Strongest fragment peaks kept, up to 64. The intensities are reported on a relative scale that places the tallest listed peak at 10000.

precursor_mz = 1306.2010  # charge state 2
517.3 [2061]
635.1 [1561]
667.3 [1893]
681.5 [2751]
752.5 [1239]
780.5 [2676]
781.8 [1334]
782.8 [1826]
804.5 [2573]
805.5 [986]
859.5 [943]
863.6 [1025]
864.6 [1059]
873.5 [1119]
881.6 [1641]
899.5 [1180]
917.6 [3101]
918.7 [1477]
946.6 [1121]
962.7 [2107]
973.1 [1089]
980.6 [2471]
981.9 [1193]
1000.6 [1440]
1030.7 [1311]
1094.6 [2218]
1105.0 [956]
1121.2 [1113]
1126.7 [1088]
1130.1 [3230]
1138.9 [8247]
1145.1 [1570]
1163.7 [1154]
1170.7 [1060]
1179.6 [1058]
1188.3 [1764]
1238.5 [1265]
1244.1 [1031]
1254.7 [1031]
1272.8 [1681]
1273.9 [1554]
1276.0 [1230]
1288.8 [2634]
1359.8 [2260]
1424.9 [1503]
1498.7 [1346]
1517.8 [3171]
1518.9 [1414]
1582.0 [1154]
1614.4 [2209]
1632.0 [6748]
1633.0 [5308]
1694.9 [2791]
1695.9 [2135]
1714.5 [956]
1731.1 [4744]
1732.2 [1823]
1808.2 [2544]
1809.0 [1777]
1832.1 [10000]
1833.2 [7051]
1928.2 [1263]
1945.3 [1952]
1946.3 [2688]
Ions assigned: y4 (517.3), y7 (804.5), y8 (917.6), y9 (1030.7), y11 (1272.8), y12 (1359.8), y14 (1517.8), y15 (1632.0), y16 (1731.1), y17 (1832.1), y18²⁺ (973.1), y21²⁺ (1138.9), y22²⁺ (1188.3), b6 (667.3), b7 (780.5), b8 (881.6), b9 (980.6), b10 (1094.6), b16 (1694.9), b17 (1808.2), y8-H2O (899.5), y10-H2O (1126.7), y11-H2O (1254.7), b8-H2O (863.6), b9-H2O (962.7), a7 (752.5), y7 isotope (805.5), y8 isotope (918.7), y11 isotope (1273.9), y14 isotope (1518.9), y15 isotope (1633.0), b16 isotope (1695.9), y16 isotope (1732.2), b17 isotope (1809.0), y17 isotope (1833.2)
Leading candidate: VHVPYAITVNGTSQNILSSLTFNK[Label:13C(6)15N(2)]
Reliability: 99%
Error: -0.9 ppm
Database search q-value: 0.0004
Source protein: 65 kDa membrane protein (NWMN_1872, A6QIG2)
Protein's organism: Staphylococcus aureus

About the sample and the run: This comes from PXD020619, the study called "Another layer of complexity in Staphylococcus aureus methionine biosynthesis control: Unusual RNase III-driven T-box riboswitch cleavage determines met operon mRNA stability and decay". The analysed material came from Staphylococcus aureus subsp. aureus str. Newman. Sample conditions: strain: Newman; material: cells; medium: chemically defined medium without methionine; treatment: methionine addition after methionine deprivation; dose: 10 mM methionine. Protein cleavage by trypsin. MS2 resolution: low (0.5 m/z tolerance).